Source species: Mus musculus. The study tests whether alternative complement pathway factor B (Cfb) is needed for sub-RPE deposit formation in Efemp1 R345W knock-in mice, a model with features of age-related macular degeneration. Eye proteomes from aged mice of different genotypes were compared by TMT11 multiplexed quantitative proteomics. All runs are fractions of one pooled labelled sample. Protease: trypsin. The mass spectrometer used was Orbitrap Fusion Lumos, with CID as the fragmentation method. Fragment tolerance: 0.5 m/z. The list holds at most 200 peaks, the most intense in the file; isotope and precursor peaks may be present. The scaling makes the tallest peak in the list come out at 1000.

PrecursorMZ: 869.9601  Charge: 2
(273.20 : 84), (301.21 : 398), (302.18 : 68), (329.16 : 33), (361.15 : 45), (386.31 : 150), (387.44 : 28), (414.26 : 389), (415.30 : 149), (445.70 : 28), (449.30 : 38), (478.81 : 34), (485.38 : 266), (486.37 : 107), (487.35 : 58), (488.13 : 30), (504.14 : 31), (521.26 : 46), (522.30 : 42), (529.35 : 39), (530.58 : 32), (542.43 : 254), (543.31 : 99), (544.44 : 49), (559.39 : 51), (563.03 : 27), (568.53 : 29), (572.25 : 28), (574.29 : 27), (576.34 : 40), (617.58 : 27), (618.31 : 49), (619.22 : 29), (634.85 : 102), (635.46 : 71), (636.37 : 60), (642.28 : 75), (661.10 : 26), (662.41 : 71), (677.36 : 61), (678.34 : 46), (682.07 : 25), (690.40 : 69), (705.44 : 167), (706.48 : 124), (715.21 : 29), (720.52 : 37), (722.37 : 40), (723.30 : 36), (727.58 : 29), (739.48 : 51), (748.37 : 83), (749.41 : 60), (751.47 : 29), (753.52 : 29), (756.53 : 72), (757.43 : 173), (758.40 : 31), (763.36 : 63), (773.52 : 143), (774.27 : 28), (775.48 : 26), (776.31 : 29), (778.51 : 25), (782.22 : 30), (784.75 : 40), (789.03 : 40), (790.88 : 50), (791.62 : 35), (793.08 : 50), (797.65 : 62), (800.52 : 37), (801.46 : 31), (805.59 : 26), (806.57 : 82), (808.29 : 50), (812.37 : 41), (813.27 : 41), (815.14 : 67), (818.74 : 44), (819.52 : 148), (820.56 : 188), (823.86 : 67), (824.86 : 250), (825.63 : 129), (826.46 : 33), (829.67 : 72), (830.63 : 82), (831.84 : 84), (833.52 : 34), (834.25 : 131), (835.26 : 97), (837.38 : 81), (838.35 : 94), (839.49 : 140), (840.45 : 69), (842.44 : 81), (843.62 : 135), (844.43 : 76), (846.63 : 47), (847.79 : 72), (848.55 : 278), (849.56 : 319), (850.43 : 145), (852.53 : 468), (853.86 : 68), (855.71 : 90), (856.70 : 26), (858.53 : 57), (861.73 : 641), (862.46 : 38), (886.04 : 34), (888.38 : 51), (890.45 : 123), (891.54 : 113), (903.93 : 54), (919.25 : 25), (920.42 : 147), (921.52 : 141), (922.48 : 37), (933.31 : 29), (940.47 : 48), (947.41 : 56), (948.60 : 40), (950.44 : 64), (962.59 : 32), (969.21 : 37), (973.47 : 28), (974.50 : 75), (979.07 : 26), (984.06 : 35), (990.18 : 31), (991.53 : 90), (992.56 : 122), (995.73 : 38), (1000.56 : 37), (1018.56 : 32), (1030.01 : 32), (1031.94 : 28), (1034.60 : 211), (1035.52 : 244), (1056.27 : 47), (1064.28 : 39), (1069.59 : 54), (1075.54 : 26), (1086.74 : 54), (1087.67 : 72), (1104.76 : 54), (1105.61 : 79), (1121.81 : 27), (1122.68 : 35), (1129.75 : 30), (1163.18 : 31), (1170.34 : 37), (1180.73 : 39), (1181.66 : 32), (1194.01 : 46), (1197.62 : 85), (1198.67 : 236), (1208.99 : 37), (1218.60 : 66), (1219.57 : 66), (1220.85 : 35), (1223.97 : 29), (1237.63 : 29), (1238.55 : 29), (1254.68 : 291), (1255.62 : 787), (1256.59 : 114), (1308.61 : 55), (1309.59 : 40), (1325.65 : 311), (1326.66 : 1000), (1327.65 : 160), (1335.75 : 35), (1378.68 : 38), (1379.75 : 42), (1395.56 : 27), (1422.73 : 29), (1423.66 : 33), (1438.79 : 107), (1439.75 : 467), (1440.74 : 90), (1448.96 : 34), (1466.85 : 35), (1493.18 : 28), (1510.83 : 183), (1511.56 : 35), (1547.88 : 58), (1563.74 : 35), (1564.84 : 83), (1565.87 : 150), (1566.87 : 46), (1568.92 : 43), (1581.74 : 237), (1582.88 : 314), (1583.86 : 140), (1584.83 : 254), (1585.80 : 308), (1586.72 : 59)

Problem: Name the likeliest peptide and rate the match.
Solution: [+229.1629]-AIAGYNATLNC[+57.0215]SVR
Match confidence: confident
Alternatives: n/a

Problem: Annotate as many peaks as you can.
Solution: 273.20 -> a1, 301.21 -> b1, 386.31 -> a2, 414.26 -> b2, 415.30 -> b2 iso1, 485.38 -> b3, 486.37 -> b3 iso1, 521.26 -> y4, 542.43 -> b4, 543.31 -> b4 iso1, 618.31 -> y5-NH3, 705.44 -> b5, 748.37 -> y6, 819.52 -> b6, 849.56 -> y7, 850.43 -> y7 iso1, 890.45 -> b7, 920.42 -> y8, 991.53 -> b8, 1034.60 -> y9, 1086.74 -> b9-H2O, 1087.67 -> b9-NH3, 1104.76 -> b9, 1197.62 -> y10, 1237.63 -> y11-NH3, 1254.68 -> y11, 1308.61 -> y12-NH3, 1309.59 -> y12-NH3 iso1, 1325.65 -> y12, 1378.68 -> b11, 1438.79 -> y13, 1564.84 -> b13